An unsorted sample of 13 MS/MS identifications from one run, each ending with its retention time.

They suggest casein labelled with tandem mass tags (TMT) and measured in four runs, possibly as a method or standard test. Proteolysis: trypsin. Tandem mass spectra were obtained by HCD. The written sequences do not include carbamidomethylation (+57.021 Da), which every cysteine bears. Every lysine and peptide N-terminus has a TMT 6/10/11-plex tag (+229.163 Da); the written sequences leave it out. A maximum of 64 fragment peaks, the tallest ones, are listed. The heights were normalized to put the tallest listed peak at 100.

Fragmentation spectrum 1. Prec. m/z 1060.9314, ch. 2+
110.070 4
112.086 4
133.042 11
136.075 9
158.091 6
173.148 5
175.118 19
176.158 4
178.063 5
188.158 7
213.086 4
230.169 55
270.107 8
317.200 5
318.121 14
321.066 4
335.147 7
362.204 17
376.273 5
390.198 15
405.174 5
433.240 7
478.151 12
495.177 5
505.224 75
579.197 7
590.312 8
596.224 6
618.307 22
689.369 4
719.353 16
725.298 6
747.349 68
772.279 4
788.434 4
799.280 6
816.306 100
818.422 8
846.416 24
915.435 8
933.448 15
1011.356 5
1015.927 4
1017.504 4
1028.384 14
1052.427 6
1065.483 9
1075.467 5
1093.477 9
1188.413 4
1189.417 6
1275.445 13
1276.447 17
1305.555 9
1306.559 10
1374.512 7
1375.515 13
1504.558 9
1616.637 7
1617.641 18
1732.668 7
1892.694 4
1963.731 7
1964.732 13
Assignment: CDLEVSCPDGYTCCR
Chance of being right: 99%
Fragment ions: {"y1": 175.118, "y2": 335.147, "y3": 495.177, "y4": 596.224, "y6": 816.306, "y8": 1028.384, "y9": 1188.413, "y10": 1275.445, "y11": 1374.512, "y13": 1616.637, "b1": 390.198, "b2": 505.224, "b3": 618.307, "b4": 747.349, "b5": 846.416, "b6": 933.448, "b7": 1093.477, "b9": 1305.555, "y1-NH3": 158.091, "y2-NH3": 318.121, "y3-NH3": 478.151, "y4-NH3": 579.197, "y6-NH3": 799.280, "y8-NH3": 1011.356, "b6-H2O": 915.435, "b7-H2O": 1075.467, "a1": 362.204, "a3": 590.312, "a4": 719.353, "a5": 818.422, "a7": 1065.483, "prec-NH3++": 1052.427, "internal PD": 213.086, "internal PDG": 270.107, "internal CC": 321.066, "imm(R-NH3)": 112.086, "imm(C(cam))": 133.042, "imm(Y)": 136.075, "intact tag": 230.169, "y9 iso1": 1189.417, "y10 iso1": 1276.447, "b9 iso1": 1306.559}
Eluted at 16.0 min

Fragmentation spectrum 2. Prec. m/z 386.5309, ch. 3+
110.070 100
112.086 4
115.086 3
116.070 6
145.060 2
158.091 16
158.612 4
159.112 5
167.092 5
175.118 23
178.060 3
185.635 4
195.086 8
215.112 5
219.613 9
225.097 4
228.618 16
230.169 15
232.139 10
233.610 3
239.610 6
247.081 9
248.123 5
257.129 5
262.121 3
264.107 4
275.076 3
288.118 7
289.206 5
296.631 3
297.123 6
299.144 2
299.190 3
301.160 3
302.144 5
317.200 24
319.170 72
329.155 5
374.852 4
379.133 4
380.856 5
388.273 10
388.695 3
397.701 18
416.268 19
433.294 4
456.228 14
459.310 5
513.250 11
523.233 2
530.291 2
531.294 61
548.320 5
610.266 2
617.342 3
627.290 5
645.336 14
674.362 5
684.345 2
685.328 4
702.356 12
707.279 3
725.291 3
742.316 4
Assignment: SVDNGHSGR
Chance of being right: 99%
Fragment ions: {"y1": 175.118, "y2": 232.139, "y3": 319.170, "y4": 456.228, "y4++": 228.618, "y5": 513.250, "y5++": 257.129, "y6": 627.290, "y7": 742.316, "b1": 317.200, "b2": 416.268, "b3": 531.294, "b4": 645.336, "b5": 702.356, "y1-NH3": 158.091, "y2-NH3": 215.112, "y3-H2O": 301.160, "y3-NH3": 302.144, "y4-H2O++": 219.613, "y5-H2O++": 248.123, "y6-NH3": 610.266, "y7-NH3": 725.291, "b5-H2O": 684.345, "b5-NH3": 685.328, "a1": 289.206, "a2": 388.273, "a4": 617.342, "a5": 674.362, "prec-NH3+++": 380.856, "internal SG": 145.060, "internal GH-CO": 167.092, "internal GH": 195.086, "internal HS": 225.097, "imm(H)": 110.070, "imm(R-NH3)": 112.086, "intact tag": 230.169}
Eluted at 6.5 min

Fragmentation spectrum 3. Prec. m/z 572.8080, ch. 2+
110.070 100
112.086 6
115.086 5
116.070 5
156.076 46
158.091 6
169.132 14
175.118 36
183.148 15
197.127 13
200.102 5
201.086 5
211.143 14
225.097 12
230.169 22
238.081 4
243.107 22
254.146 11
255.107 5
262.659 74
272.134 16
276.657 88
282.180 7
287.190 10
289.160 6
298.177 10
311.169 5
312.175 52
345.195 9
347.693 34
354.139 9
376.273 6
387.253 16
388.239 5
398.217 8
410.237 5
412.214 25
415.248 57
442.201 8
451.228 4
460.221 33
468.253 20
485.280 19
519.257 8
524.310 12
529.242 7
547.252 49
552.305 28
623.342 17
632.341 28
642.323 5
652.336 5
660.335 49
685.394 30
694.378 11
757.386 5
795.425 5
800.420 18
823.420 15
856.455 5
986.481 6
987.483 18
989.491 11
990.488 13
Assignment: DDSIPVNR
Chance of being right: 99%
Fragment ions: {"y1": 175.118, "y2": 289.160, "y4": 485.280, "y6": 685.394, "y7": 800.420, "b1": 345.195, "b2": 460.221, "b3": 547.252, "b4": 660.335, "b5": 757.386, "b6": 856.455, "y1-NH3": 158.091, "y2-NH3": 272.134, "y4-NH3": 468.253, "b3-H2O": 529.242, "b4-H2O": 642.323, "a3": 519.257, "a4": 632.341, "internal PVN": 311.169, "imm(R-NH3)": 112.086, "intact tag": 230.169}
Eluted at 12.1 min

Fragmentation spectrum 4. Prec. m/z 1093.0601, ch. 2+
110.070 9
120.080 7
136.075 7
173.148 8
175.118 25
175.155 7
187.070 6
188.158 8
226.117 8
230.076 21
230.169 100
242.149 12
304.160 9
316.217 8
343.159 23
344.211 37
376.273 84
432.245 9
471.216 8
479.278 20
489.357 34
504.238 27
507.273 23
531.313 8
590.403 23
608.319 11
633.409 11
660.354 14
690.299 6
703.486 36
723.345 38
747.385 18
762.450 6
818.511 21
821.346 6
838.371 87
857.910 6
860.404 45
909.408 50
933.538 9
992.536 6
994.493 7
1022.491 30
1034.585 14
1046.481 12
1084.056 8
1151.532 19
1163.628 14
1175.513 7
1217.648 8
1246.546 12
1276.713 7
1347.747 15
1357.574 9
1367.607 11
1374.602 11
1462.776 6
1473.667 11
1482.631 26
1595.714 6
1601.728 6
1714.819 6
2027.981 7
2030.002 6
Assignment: NYTDDAIETDDLTIK
Chance of being right: 99%
Fragment ions: {"y1": 376.273, "y2": 489.357, "y3": 590.403, "y4": 703.486, "y5": 818.511, "y6": 933.538, "y7": 1034.585, "y8": 1163.628, "y9": 1276.713, "y10": 1347.747, "y11": 1462.776, "b1": 344.211, "b2": 507.273, "b3": 608.319, "b4": 723.345, "b5": 838.371, "b6": 909.408, "b7": 1022.491, "b8": 1151.532, "b10": 1367.607, "b11": 1482.631, "b12": 1595.714, "b5-NH3": 821.346, "a1": 316.217, "a2": 479.278, "a7": 994.493, "prec-H2O++": 1084.056, "internal DA": 187.070, "imm(Y)": 136.075, "intact tag": 230.169}
Eluted at 23.3 min

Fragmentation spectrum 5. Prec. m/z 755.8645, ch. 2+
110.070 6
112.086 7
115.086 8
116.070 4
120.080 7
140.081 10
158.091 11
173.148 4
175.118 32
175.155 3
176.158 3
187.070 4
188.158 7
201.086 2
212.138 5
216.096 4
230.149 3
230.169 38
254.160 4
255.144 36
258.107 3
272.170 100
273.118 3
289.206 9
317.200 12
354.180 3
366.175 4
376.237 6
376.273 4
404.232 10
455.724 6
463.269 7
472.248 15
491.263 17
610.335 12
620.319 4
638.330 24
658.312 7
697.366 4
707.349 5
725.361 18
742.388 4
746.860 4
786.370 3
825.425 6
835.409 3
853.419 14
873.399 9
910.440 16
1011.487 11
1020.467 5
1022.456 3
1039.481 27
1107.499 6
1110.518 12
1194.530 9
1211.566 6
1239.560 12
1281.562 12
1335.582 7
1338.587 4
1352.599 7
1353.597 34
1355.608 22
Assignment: SSSFSQGEAEPR
Chance of being right: 99%
Fragment ions: {"y1": 175.118, "y2": 272.170, "y4": 472.248, "y6": 658.312, "y7": 786.370, "y8": 873.399, "y9": 1020.467, "y10": 1107.499, "y11": 1194.530, "b1": 317.200, "b2": 404.232, "b3": 491.263, "b4": 638.330, "b5": 725.361, "b6": 853.419, "b7": 910.440, "b8": 1039.481, "b9": 1110.518, "b10": 1239.560, "y1-NH3": 158.091, "y2-H2O": 254.160, "y2-NH3": 255.144, "b4-H2O": 620.319, "b5-H2O": 707.349, "b6-H2O": 835.409, "b8-NH3": 1022.456, "a1": 289.206, "a2": 376.237, "a3": 463.269, "a4": 610.335, "a5": 697.366, "a6": 825.425, "a8": 1011.487, "a10": 1211.566, "prec-H2O++": 746.860, "internal GE": 187.070, "internal EA": 201.086, "internal SQ": 216.096, "internal GEA": 258.107, "internal SQG": 273.118, "imm(R-NH3)": 112.086, "imm(F)": 120.080, "intact tag": 230.169}
Eluted at 11.2 min

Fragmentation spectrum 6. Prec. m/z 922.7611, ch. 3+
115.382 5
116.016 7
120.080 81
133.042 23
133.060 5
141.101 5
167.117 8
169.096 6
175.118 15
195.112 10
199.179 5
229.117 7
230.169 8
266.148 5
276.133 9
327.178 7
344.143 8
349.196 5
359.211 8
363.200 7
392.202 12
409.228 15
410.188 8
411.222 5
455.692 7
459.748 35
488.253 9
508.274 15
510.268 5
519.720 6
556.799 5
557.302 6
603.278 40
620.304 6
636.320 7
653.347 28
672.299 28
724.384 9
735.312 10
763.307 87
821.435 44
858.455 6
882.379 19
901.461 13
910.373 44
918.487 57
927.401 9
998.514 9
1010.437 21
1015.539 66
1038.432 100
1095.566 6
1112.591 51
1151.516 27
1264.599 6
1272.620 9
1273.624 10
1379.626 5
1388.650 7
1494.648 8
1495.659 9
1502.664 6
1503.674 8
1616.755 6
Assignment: EEDCFQILDDCPPPPAPFPHR
Chance of being right: 99%
Fragment ions: {"y1": 175.118, "y3": 409.228, "y5": 653.347, "y5++": 327.178, "y6": 724.384, "y7": 821.435, "y7++": 411.222, "y8": 918.487, "y8++": 459.748, "y9": 1015.539, "y9++": 508.274, "y10": 1112.591, "y10++": 556.799, "y11": 1272.620, "y13": 1502.664, "b1": 359.211, "b2": 488.253, "b3": 603.278, "b4": 763.307, "b5": 910.373, "b6": 1038.432, "b7": 1151.516, "b8": 1264.599, "b9": 1379.626, "b10": 1494.648, "y3-NH3": 392.202, "y5-NH3": 636.320, "y8-NH3": 901.461, "y9-NH3": 998.514, "y10-NH3": 1095.566, "a4": 735.312, "a5": 882.379, "a6": 1010.437, "internal PA-CO": 141.101, "internal PP-CO": 167.117, "internal PA": 169.096, "internal PP": 195.112, "internal LD": 229.117, "internal PPA": 266.148, "internal FQ": 276.133, "internal LDD": 344.143, "internal PPPA": 363.200, "internal PPAPF": 510.268, "internal PPPPAP": 557.302, "imm(F)": 120.080, "imm(C(cam))": 133.042, "intact tag": 230.169, "y11 iso1": 1273.624, "b10 iso1": 1495.659, "y13 iso1": 1503.674}
Eluted at 33.2 min

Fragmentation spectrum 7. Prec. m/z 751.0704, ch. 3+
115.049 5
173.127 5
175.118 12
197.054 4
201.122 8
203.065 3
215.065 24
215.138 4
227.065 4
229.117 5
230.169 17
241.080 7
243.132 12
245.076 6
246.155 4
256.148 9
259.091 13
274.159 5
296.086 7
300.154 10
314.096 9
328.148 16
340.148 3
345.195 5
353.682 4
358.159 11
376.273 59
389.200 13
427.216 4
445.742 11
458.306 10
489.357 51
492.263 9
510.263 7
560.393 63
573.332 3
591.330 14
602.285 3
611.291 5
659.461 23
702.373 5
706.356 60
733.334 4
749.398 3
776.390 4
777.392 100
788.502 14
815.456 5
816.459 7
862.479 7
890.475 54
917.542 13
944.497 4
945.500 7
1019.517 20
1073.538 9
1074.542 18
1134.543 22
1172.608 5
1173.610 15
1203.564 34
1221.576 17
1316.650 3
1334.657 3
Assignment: DFVDALEDSLEEVALK
Chance of being right: 99%
Fragment ions: {"y1": 376.273, "y2": 489.357, "y3": 560.393, "y4": 659.461, "y5": 788.502, "y6": 917.542, "b1": 345.195, "b2": 492.263, "b3": 591.330, "b4": 706.356, "b5": 777.392, "b6": 890.475, "b7": 1019.517, "b8": 1134.543, "b9": 1221.576, "b10": 1334.657, "y15-NH3++": 945.500, "b9-H2O": 1203.564, "b10-H2O": 1316.650, "a5": 749.398, "a6": 862.479, "internal SL-CO": 173.127, "internal SL": 201.122, "internal DS": 203.065, "internal LE-CO": 215.138, "internal ED-H2O": 227.065, "internal EV": 229.117, "internal EE-H2O": 241.080, "internal LE": 243.132, "internal ED": 245.076, "internal EE": 259.091, "internal DAL": 300.154, "internal LED-H2O": 340.148, "internal LED": 358.159, "intact tag": 230.169}
Eluted at 41.6 min

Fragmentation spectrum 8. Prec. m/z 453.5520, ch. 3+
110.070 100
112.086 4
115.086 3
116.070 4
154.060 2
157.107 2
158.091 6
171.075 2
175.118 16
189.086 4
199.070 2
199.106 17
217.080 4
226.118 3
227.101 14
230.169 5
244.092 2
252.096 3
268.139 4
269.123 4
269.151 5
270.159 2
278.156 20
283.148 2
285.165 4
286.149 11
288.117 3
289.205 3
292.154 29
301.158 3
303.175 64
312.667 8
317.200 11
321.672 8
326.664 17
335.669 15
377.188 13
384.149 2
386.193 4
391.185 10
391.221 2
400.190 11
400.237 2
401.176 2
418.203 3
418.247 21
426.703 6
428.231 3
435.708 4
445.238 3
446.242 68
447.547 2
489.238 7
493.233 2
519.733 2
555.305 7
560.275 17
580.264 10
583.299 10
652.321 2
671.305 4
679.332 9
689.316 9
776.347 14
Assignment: SEHSEAADQR
Chance of being right: 99%
Fragment ions: {"y1": 175.118, "y2": 303.175, "y3": 418.203, "y4": 489.238, "y5": 560.275, "y6": 689.316, "y7": 776.347, "b1": 317.200, "b2": 446.242, "b3": 583.299, "b3++": 292.154, "b4++": 335.669, "b5++": 400.190, "b6++": 435.708, "y1-H2O": 157.107, "y1-NH3": 158.091, "y2-H2O": 285.165, "y2-NH3": 286.149, "y3-NH3": 401.176, "y6-H2O": 671.305, "b2-H2O": 428.231, "b3-H2O++": 283.148, "b4-H2O": 652.321, "b4-H2O++": 326.664, "b5-H2O++": 391.185, "b6-H2O++": 426.703, "b8-H2O++": 519.733, "a1": 289.205, "a2": 418.247, "a3": 555.305, "prec-H2O+++": 447.547, "internal SE-CO": 189.086, "internal SE-H2O": 199.070, "internal SE": 217.080, "internal DQ": 244.092, "internal SEA": 288.117, "imm(H)": 110.070, "imm(R-NH3)": 112.086, "intact tag": 230.169}
Eluted at 6.3 min

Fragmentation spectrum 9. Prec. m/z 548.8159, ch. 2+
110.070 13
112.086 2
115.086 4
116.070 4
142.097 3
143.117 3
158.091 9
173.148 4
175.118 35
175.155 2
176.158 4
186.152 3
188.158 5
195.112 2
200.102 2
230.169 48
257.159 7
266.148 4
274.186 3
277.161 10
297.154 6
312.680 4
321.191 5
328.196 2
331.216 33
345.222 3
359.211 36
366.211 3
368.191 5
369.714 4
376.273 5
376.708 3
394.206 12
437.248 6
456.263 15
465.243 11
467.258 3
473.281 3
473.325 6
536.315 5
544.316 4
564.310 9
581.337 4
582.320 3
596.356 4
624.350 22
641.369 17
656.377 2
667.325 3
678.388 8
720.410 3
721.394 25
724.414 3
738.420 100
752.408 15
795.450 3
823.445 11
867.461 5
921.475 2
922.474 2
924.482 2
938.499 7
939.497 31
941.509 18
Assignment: EPPAQAVR
Chance of being right: 99%
Fragment ions: {"y1": 175.118, "y2": 274.186, "y3": 345.222, "y4": 473.281, "y5": 544.316, "y6": 641.369, "y6++": 321.191, "y7": 738.420, "y7++": 369.714, "b1": 359.211, "b2": 456.263, "b4": 624.350, "b5": 752.408, "b6": 823.445, "y1-NH3": 158.091, "y2-NH3": 257.159, "y3-NH3": 328.196, "y7-NH3": 721.394, "a1": 331.216, "a4": 596.356, "a5": 724.414, "a6": 795.450, "internal PP": 195.112, "internal AQ": 200.102, "internal PPA": 266.148, "internal PAQ": 297.154, "internal PAQA": 368.191, "internal PPAQ": 394.206, "internal PPAQA": 465.243, "internal PAQAV": 467.258, "internal PPAQAV": 564.310, "imm(R-NH3)": 112.086, "intact tag": 230.169}
Eluted at 9.8 min

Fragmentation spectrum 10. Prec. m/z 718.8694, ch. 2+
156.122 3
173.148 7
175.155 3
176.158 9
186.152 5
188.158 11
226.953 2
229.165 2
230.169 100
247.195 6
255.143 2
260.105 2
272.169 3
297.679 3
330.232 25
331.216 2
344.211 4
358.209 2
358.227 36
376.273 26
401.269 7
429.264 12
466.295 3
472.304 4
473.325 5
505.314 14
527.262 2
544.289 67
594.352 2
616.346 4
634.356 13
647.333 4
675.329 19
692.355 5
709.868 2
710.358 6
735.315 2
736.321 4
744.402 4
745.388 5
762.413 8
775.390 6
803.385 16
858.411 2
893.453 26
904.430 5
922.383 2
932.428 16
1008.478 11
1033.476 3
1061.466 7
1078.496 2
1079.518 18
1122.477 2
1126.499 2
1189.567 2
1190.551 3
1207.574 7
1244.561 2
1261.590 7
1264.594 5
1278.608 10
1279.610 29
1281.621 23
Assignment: QADMQEEK
Chance of being right: 99%
Fragment ions: {"y1": 376.273, "y2": 505.314, "y3": 634.356, "y4": 762.413, "y5": 893.453, "y6": 1008.478, "y7": 1079.518, "b1": 358.227, "b2": 429.264, "b3": 544.289, "b4": 675.329, "b5": 803.385, "b6": 932.428, "b7": 1061.466, "y3-H2O": 616.346, "y4-H2O": 744.402, "y4-NH3": 745.388, "b3-NH3": 527.262, "a1": 330.232, "a2": 401.269, "a4": 647.333, "a5": 775.390, "a6": 904.430, "a7": 1033.476, "prec-H2O++": 709.868, "prec-NH3++": 710.358, "internal MQ": 260.105, "intact tag": 230.169}
Eluted at 11.2 min

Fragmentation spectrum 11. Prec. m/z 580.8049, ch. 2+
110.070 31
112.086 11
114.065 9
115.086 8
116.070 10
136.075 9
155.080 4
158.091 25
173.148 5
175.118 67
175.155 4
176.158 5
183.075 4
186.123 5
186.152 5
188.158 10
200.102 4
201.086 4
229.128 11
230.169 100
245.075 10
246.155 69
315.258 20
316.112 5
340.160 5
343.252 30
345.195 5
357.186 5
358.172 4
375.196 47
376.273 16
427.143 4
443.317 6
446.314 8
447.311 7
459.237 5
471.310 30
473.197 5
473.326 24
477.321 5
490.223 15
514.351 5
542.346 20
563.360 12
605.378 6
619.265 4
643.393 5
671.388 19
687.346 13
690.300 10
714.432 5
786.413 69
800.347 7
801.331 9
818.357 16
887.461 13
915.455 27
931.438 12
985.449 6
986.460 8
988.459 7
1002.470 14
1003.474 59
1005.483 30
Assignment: LQAEDEAR
Chance of being right: 99%
Fragment ions: {"y1": 175.118, "y2": 246.155, "y3": 375.196, "y4": 490.223, "y5": 619.265, "y6": 690.300, "y7": 818.357, "b1": 343.252, "b2": 471.310, "b3": 542.346, "b4": 671.388, "b5": 786.413, "b6": 915.455, "y1-NH3": 158.091, "y2-NH3": 229.128, "y3-H2O": 357.186, "y3-NH3": 358.172, "y4-NH3": 473.197, "y7-H2O": 800.347, "y7-NH3": 801.331, "a1": 315.258, "a2": 443.317, "a3": 514.351, "a4": 643.393, "a6": 887.461, "internal AE-H2O": 183.075, "internal QA": 200.102, "internal AE": 201.086, "internal ED": 245.075, "internal AED": 316.112, "imm(R-NH3)": 112.086, "intact tag": 230.169}
Eluted at 11.0 min

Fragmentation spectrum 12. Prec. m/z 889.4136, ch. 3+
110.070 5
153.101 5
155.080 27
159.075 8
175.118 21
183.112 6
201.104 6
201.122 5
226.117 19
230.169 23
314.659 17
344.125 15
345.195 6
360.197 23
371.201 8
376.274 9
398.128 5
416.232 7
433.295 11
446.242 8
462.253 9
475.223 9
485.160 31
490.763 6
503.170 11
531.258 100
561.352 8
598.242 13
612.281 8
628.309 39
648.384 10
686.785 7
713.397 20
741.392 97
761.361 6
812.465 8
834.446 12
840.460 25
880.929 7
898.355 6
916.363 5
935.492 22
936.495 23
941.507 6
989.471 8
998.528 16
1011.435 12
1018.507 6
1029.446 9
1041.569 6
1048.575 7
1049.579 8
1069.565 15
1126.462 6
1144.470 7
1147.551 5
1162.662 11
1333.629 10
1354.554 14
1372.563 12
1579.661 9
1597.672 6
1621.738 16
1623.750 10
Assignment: DADPLVTGAPGAPMDLQCH(ox)DANR
Chance of being right: 85%
Competing matches: DADPLVTGAPGAPM(ox)DLQCHDANR (prob. 10%)
Too few site-determining ions to place the modification firmly.
Fragment ions, taking the likeliest candidate: {"y1": 175.118, "y3": 360.197, "y4": 475.223, "y7": 916.363, "y8": 1029.446, "y9": 1144.470, "y11": 1372.563, "y11++": 686.785, "y14": 1597.672, "b1": 345.195, "b2": 416.232, "b3": 531.258, "b4": 628.309, "b5": 741.392, "b6": 840.460, "b7": 941.507, "b8": 998.528, "b9": 1069.565, "y7-H2O": 898.355, "y8-H2O": 1011.435, "y9-H2O": 1126.462, "y11-H2O": 1354.554, "y14-H2O": 1579.661, "a5": 713.397, "a6": 812.465, "a9": 1041.569, "internal PG": 155.080, "internal TG": 159.075, "internal VT-H2O": 183.112, "internal VT": 201.122, "internal GAP": 226.117, "internal PMD": 344.125, "imm(H)": 110.070, "intact tag": 230.169}
Probably mixed in: SEWEEVTNTAVER, 2+, precursor 889.94. Ions: b2 446.242, b4 761.361, b6 989.471, y9 1018.507, y10 1147.551, y11 1333.629
Eluted at 18.7 min

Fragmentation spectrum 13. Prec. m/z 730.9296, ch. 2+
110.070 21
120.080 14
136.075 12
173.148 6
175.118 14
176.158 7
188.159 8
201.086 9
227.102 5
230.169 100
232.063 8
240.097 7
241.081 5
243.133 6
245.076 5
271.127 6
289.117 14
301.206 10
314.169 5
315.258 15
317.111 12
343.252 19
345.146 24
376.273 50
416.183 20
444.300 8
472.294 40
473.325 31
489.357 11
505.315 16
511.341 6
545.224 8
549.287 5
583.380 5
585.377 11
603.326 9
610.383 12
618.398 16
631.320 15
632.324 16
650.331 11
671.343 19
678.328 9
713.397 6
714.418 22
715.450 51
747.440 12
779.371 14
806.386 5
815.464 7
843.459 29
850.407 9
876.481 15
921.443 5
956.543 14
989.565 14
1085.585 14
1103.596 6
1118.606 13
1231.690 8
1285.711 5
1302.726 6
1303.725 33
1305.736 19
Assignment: LEIEELEK
Chance of being right: 99%
Fragment ions: {"y1": 376.273, "y2": 505.315, "y3": 618.398, "y4": 747.440, "y5": 876.481, "y6": 989.565, "y7": 1118.606, "b1": 343.252, "b2": 472.294, "b3": 585.377, "b4": 714.418, "b5": 843.459, "b6": 956.543, "b7": 1085.585, "a1": 315.258, "a2": 444.300, "a5": 815.464, "intact tag": 230.169}
Eluted at 31.0 min